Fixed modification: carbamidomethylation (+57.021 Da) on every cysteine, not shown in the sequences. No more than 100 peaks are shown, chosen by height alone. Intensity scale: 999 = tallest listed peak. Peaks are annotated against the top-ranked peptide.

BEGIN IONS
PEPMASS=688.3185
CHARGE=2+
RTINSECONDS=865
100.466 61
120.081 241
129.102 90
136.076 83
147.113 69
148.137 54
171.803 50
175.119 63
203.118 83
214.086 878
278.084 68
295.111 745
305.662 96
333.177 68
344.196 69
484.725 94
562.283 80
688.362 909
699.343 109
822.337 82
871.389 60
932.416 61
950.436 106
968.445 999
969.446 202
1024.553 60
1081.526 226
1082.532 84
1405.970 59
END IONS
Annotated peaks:
147.113  y_1 +K
333.177  y_3 +GE
562.283  y_5 +TQ
699.343  y_6 +H
871.389  y_8 +GD
968.445  y_9 +P
484.725  y_9^2
1081.526  y_10 +L
295.111  b_2 +FM[+15.9949]
129.102  y_1-18
950.436  y_9-18
344.196  b_3-64
120.081  F immonium
969.446  y_9 M+1
1082.532  y_10 M+1
Shortlist:
#1 FM[+15.9949]LPGDHTQGEK (99%)
Modifications: oxidation on M2 | Chemical formula: C59H90N16O20S | Calculated monoisotopic mass: 1374.6238 Da | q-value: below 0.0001

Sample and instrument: The sample was taken from Mus musculus. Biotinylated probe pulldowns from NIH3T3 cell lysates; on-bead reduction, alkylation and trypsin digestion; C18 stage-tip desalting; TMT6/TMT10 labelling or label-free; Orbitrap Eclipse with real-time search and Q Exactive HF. The sample: strain: NIH3T3; material: cell lysate; extract: biotinylated 20(S)-hydroxycholesterol probe pulldown. Protein digestion was performed with trypsin. The data were collected using HCD fragmentation.